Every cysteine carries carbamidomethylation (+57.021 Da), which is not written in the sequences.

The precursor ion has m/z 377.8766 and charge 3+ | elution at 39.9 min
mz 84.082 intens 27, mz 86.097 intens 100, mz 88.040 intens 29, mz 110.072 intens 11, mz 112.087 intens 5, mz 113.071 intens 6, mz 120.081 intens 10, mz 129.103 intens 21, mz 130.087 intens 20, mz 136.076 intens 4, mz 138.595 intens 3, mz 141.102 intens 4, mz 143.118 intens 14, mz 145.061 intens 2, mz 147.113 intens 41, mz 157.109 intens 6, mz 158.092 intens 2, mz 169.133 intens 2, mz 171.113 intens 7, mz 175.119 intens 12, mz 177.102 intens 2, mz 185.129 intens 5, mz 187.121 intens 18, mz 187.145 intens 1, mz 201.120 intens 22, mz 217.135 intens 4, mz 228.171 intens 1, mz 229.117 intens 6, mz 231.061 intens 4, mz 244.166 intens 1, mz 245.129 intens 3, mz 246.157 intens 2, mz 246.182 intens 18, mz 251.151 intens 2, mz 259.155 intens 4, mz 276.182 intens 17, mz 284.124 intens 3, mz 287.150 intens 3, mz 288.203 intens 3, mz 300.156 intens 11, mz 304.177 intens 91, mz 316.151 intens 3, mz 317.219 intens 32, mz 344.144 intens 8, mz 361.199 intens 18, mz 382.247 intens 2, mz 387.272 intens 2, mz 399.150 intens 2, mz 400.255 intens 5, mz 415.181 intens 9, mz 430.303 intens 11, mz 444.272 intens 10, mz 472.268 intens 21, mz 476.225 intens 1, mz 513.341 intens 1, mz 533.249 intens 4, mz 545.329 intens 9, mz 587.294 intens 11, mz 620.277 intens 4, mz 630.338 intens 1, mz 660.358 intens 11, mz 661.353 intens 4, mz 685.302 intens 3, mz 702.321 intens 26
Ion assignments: 147.113 is y1 | 246.182 is y2 | 317.219 is y3 | 430.303 is y4 | 545.329 is y5 | 660.358 is y6 | 304.177 is b2 | 201.120 is b3(2+) | 472.268 is b4 | 587.294 is b5 | 702.321 is b6 | 129.103 is y1-H2O | 130.087 is y1-NH3 | 228.171 is y2-H2O | 287.150 is b2-NH3 | 685.302 is b6-NH3 | 276.182 is a2 | 444.272 is a4 | 143.118 is internal AV-CO | 171.113 is internal AV | 185.129 is internal IA | 217.135 is internal FP-CO | 229.117 is internal DI | 231.061 is internal DD | 245.129 is internal FP | 284.124 is internal PAD | 300.156 is internal DIA | 344.144 is internal DDI | 399.150 is internal PADD | 415.181 is internal ADDI | 84.082 is imm. K-NH3 | 86.097 is imm. L/I | 88.040 is imm. D | 112.087 is imm. R-NH3 | 120.081 is imm. F
Assignment: RFPADDIAVK
Reliability: very strong, 99%
Alternatives: none in contention
Formula: C51H82N14O15; Monoisotopic mass: 1130.6084 Da; Mass error: -0.4 ppm; Bond coverage: 8 of 9; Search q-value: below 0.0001; Species: Paracoccus denitrificans; Observed mass: 1130.608 Da

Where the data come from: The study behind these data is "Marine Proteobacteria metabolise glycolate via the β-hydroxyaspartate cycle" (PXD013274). The material is from Paracoccus denitrificans PD1222. The proteins were cleaved with trypsin. Tandem mass spectra were obtained on Q Exactive.